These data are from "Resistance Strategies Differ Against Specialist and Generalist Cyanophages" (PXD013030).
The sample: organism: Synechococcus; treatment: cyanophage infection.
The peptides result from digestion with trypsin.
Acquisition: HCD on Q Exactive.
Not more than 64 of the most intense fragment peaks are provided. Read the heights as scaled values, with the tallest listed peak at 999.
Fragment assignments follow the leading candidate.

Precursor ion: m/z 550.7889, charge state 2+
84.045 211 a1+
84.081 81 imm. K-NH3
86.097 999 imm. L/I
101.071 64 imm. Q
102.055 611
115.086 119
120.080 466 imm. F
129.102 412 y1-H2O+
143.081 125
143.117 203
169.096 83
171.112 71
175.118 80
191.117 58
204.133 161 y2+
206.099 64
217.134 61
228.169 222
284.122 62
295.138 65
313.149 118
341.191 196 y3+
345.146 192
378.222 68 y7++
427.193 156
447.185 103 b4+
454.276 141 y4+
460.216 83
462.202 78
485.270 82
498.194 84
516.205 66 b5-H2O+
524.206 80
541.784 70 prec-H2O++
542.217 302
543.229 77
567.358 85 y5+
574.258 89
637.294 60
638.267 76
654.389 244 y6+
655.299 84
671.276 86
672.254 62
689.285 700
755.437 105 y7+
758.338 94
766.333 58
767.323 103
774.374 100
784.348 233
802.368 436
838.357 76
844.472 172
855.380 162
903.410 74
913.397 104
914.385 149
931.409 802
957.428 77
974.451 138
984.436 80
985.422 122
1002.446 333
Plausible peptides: {"[Gln->pyro-Glu]-QSFTSIIHGK": "confident"}
Chemical formula: C50H77N13O15; Monoisotopic mass: 1099.5662 Da; Intensity explained: 32%; Cleavages seen: 6 of 9; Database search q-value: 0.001; Measured neutral mass: 1099.563 Da